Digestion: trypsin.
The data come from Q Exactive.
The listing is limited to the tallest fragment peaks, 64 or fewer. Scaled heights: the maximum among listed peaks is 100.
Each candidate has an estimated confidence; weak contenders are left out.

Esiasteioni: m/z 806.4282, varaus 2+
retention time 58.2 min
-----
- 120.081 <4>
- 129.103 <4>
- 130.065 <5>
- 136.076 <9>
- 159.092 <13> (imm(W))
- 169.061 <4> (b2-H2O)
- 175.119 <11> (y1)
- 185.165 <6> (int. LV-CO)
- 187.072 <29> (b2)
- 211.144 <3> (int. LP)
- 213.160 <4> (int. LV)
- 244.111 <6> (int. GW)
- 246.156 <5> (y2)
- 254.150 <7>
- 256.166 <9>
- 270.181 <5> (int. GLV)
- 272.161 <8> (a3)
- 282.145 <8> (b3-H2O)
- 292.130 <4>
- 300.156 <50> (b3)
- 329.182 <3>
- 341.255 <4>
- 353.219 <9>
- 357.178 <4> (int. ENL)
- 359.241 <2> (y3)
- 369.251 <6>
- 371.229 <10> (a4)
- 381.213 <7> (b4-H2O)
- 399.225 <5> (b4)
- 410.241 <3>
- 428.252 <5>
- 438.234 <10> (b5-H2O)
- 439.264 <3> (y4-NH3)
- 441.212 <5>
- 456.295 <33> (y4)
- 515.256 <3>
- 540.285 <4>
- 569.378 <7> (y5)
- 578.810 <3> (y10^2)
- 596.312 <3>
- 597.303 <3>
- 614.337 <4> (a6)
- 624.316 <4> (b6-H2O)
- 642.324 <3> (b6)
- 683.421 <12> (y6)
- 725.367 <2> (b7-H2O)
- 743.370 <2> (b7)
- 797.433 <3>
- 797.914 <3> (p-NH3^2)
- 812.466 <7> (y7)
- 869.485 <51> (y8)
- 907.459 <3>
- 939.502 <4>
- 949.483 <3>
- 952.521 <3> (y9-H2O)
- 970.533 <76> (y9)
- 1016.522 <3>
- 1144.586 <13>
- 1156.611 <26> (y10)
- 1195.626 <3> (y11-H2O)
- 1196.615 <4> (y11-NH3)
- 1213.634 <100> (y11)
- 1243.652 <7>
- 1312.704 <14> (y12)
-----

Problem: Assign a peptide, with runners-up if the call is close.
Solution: EGLVGWTGENLPLAR (confidence 99%)
Probable co-eluting peptide: VGVIVGAEQEVAEIAK, charge 2, m/z 806.45; its peaks: 256.166 (b3), 369.251 (b4), 1016.522 (y9), 1144.586 (y11), 1243.652 (y12)